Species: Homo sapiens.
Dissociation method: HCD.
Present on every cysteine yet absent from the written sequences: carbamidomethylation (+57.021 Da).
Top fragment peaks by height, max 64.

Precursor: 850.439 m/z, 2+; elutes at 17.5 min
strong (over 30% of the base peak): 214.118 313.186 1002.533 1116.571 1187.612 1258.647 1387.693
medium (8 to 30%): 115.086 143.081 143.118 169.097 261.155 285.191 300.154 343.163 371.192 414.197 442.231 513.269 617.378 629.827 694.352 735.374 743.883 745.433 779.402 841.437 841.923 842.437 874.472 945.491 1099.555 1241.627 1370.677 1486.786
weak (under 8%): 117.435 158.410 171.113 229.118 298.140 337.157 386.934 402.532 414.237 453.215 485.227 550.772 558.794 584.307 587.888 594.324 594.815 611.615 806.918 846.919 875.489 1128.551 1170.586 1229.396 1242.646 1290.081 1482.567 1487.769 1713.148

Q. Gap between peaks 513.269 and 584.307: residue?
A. The interval measures 71.038 and matches alanine (A), residue mass 71.037.

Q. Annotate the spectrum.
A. 261.155 [y2 +NK], 617.378 [y5 +TRV], 745.433 [y6 +Q], 874.472 [y7 +E], 1002.533 [y9 +GA], 1116.571 [y10 +N], 558.794 [y10²⁺], 1187.612 [y11 +A], 1258.647 [y12 +A], 629.827 [y12²⁺], 1387.693 [y13 +E], 694.352 [y13²⁺], 743.883 [y14²⁺ +V], 779.402 [y15²⁺ +A], 143.081 [b2 +AA], 214.118 [b3 +A], 313.186 [b4 +V], 442.231 [b5 +E], 513.269 [b6 +A], 584.307 [b7 +A], 1099.555 [y10-NH3], 1170.586 [y11-NH3], 1241.627 [y12-NH3], 1370.677 [y13-NH3], 735.374 [y14-NH3²⁺], 115.086 [a2], 285.191 [a4], 414.237 [a5], 841.437 [precursor-H2O²⁺], 841.923 [precursor-NH3²⁺], 143.118 [AV-CO internal], 171.113 [AV internal], 229.118 [VE internal], 300.154 [AVE internal], 371.192 [AAVE internal]

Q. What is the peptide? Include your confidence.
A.
1. AAAVEAANGAEQTRVNK [0.99]

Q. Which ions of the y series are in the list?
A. y2, y5, y6, y7, y9, y10, y11, y12, y13, y14 and y15.